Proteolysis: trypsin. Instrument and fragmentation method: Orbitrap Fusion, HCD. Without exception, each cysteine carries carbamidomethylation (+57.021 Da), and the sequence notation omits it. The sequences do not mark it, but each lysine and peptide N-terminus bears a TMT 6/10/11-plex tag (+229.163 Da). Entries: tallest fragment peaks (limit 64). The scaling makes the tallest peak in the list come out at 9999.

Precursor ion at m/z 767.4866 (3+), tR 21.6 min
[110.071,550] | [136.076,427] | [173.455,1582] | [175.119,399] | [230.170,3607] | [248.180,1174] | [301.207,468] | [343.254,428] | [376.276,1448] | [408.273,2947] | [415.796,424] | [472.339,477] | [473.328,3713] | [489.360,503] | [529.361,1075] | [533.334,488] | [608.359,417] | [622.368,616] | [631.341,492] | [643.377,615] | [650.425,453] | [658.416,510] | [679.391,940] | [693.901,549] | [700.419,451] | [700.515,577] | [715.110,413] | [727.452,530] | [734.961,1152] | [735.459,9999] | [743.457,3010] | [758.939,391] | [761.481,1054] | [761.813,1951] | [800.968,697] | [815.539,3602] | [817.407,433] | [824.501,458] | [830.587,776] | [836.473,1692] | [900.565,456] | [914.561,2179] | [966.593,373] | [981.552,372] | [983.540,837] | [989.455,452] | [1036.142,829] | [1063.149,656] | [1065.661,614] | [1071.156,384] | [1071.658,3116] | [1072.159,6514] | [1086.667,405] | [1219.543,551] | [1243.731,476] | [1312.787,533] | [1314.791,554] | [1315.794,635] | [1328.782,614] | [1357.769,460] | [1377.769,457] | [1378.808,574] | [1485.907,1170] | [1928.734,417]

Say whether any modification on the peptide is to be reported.
Yes. Mods: deamidation on N3.

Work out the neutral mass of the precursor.
Computed: 2299.438 Da. Method: (m/z − 1.00728) × 3.

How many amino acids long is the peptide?
12 residues long.

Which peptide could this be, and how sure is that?
* LKN[Deamidated]GELENIKPK - confident

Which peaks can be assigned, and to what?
{"whole tag": 230.17, "b1": 343.25, "y1": 376.28, "b3^2+": 408.27, "y3^2+": 415.80, "y4^2+": 472.34, "y2": 473.33, "y5^2+": 529.36, "b7^2+": 622.37, "y7^2+": 650.43, "b8^2+": 679.39, "b2": 700.52, "y9^2+": 743.46, "parent-18^3+": 761.48, "parent-17^3+": 761.81, "y10^2+": 800.97, "b3": 815.54, "y3": 830.59, "b10^2+": 914.56, "b7": 1243.73, "b8": 1357.77, "y9": 1485.91}